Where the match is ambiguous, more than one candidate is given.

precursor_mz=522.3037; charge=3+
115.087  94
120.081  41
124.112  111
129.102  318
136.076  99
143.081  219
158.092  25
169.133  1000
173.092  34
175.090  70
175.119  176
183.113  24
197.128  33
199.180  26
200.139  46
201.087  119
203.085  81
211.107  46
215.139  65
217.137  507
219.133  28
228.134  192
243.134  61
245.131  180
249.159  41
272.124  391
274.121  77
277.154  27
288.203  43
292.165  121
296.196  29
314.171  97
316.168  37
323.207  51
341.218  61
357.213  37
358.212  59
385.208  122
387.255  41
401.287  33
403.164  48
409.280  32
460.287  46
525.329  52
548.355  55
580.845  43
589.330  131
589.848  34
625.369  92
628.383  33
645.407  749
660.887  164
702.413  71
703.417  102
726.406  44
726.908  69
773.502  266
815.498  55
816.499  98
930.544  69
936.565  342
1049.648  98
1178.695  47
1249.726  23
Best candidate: LMAAELYKPFIIR
How sure: near certain
Calculated monoisotopic mass: 1563.8847 Da | Precursor error: +2.9 ppm | Explained intensity: 66% | Backbone bonds with an ion: 12 of 12 | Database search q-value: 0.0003 | Precursor neutral mass: 1563.889 Da
Annotation: 115.09 -> internal-AA-CO | 120.08 -> immonium F | 136.08 -> immonium Y | 143.08 -> internal-AA | 158.09 -> y1-NH3 | 173.09 -> internal-AE-CO | 175.09 -> internal-MA-CO | 175.12 -> y1 | 201.09 -> internal-AE | 203.09 -> internal-MA | 215.14 -> internal-EL-CO | 217.14 -> a2 | 243.13 -> internal-EL | 245.13 -> b2 | 249.16 -> internal-LY-CO | 272.12 -> internal-AAE | 274.12 -> internal-MAA | 277.15 -> internal-LY | 288.20 -> y2 | 292.17 -> internal-YK | 314.17 -> internal-AEL | 316.17 -> b3 | 323.21 -> y5++ | 358.21 -> internal-PFI | 385.21 -> internal-AAEL | 387.26 -> y6++ | 401.29 -> y3 | 403.16 -> internal-MAAE | 525.33 -> y8++ | 548.36 -> y4 | 580.85 -> y9-H2O++ | 589.85 -> y9++ | 625.37 -> y10++ | 628.38 -> y5-NH3 | 645.41 -> y5 | 660.89 -> y11++ | 726.41 -> y12++ | 726.91 -> y12++ iso1 | 773.50 -> y6 | 936.57 -> y7 | 1049.65 -> y8 | 1178.70 -> y9 | 1249.73 -> y10

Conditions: Enzyme used for proteolysis: trypsin. Acquired on Q Exactive with HCD.